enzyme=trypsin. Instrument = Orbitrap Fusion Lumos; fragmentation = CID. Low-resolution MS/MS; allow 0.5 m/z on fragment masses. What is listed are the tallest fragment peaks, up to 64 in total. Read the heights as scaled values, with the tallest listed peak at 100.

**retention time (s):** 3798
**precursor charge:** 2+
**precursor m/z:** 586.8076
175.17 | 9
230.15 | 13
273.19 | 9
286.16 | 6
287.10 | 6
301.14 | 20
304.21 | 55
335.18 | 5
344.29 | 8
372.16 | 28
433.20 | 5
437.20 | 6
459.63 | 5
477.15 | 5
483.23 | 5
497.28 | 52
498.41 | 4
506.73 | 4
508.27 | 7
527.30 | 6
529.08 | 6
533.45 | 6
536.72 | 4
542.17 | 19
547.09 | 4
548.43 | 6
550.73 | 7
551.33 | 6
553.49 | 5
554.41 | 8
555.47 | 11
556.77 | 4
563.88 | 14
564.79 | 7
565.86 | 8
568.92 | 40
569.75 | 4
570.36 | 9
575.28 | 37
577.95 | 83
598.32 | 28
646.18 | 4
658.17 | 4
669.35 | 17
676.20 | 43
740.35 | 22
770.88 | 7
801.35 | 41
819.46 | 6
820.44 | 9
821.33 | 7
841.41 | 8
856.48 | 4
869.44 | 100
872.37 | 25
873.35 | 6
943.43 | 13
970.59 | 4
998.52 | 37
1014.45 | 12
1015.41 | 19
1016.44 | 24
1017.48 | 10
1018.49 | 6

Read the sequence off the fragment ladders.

Precursor m/z 586.8076 at 2+ works out to 1171.601 Da neutral mass.

Take water plus a proton (19.018) as the start and read the y series from the C-terminus:
y1 175.17: +156.15 = R
y2 304.21: +129.04 = E
y3 433.20: +128.99 = E
y5 575.28: +142.08 = tentatively A + A
y7 801.35: +226.07 = a mass that would fit E + P, or L/I + L/I
y8 872.37: +71.02 = A
From the last y ion to the intact peptide (MH+): 300.24 = A with the terminal +229.16

Starting from a proton (1.007), the b series reads from the N-terminus:
b1 301.14: +300.13 = A with the terminal +229.16
b2 372.16: +71.02 = A
b4 598.32: +226.16 = a mass that would fit E + P, or L/I + L/I
b5 669.35: +71.03 = A
b6 740.35: +71.00 = A
b7 869.44: +129.09 = E
b8 998.52: +129.08 = E
From the last b ion up to MH+ less water: 156.08 = R

What the steps support is (tmt)-AA[226.16]AAEER; they leave the rest open.

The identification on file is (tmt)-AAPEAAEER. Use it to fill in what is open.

PE accounts for the 226.16 gap (calc. 226.095).
Peptide mass: 1171.604 Da (calculated).

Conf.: firm, 99%
Identified fragments: 175.17 -> y1 | 273.19 -> a1 | 286.16 -> y2-18 | 287.10 -> y2-17 | 301.14 -> b1 | 304.21 -> y2 | 344.29 -> a2 | 372.16 -> b2 | 433.20 -> y3 | 570.36 -> a4 | 575.28 -> y5 | 577.95 -> p-18^2 | 598.32 -> b4 | 669.35 -> b5 | 740.35 -> b6 | 801.35 -> y7 | 841.41 -> a7 | 869.44 -> b7 | 872.37 -> y8 | 873.35 -> y8 13C | 998.52 -> b8